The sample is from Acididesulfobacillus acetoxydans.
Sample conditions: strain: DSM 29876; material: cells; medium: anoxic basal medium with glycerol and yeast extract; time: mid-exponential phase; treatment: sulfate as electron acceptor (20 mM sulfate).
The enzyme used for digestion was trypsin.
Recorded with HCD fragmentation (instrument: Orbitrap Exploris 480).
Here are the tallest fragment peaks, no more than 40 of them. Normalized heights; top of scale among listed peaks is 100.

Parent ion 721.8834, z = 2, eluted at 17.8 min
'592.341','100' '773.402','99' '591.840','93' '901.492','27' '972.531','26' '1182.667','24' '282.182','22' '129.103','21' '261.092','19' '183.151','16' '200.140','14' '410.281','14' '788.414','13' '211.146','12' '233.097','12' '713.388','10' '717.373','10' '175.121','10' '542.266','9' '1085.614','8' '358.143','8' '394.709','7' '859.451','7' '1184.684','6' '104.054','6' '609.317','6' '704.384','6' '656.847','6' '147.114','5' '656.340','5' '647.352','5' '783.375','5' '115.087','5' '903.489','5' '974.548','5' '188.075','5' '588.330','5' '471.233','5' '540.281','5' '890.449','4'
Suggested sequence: MEPLAKPAMEAVR (prob. 99%)
Molecular formula: C62H107N17O18S2
Intensity explained: 77%
Bonds covered: 6 of 12
Protein match: Valine--tRNA ligase (valS, A0A8S0XA20)
Protein positions: 373-385
Organism: Acididesulfobacillus acetoxydans
Precursor neutral mass: 1441.752 Da
Order not shown by the fragments: M1-E2, P7-V12
Assigned peaks: 104.054 Imm-M, 175.121 y(1)+, 183.151 PL-CO internal, 200.140 AK internal, 211.146 PL internal, 233.097 a(2)+, 261.092 b(2)+, 282.182 PLA internal, 358.143 b(3)+, 471.233 b(4)+, 542.266 b(5)+, 591.840 y(11)++, 592.341 y(11)++ M+1, 647.352 y(12)-H2O++, 773.402 y(7)+, 901.492 y(8)+, 972.531 y(9)+, 1085.614 y(10)+, 1182.667 y(11)+